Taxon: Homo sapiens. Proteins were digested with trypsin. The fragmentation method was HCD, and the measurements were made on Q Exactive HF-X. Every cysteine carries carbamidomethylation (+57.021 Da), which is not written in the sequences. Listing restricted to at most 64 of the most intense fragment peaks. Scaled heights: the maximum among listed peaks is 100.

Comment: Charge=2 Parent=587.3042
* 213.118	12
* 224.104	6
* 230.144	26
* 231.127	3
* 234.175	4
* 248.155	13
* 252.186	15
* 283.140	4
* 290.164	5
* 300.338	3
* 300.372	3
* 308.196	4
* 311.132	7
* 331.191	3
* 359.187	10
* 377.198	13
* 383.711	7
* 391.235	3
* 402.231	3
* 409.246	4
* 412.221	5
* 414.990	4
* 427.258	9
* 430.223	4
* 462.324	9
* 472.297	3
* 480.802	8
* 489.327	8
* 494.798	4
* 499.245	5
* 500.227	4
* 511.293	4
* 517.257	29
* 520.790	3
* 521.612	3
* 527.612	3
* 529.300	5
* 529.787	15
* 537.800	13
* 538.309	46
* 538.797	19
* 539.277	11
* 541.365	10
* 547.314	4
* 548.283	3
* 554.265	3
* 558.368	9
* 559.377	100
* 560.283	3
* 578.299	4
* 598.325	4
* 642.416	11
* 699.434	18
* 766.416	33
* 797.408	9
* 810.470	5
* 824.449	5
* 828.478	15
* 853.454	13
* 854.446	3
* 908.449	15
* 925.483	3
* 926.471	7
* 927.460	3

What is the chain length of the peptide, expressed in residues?
It contains 10 residues.

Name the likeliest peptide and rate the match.
1) DK(+4.03)EGT(+79.97)PPLTK(+4.03) (99%)

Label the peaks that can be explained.
y2 +TK(+4.03) 252.186; y4 +PL 462.324; y5 +P 559.377; y7 +GT(+79.97) 797.408; y9++ +K(+4.03)E 529.787; b2 +DK(+4.03) 248.155; b3 +E 377.198; y2-H2O 234.175; y5-H2O 541.365; y6-H3PO4 642.416; y7-H3PO4 699.434; y8-H3PO4 828.478; y8-H2O 908.449; y9-H3PO4++ 480.802; y9-H2O++ 520.790; b2-H2O 230.144; b2-NH3 231.127; b3-H2O 359.187; b5-H3PO4 517.257; b8-H3PO4 824.449; parent-H2O++ 578.299; int PPL 308.196; int PPLT 409.246

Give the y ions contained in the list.
y2, y4, y5, y7 and y9.

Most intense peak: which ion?
You are looking at y5 at m/z 559.377, which corresponds to the last 5 residues (PPLTK), charge 1+.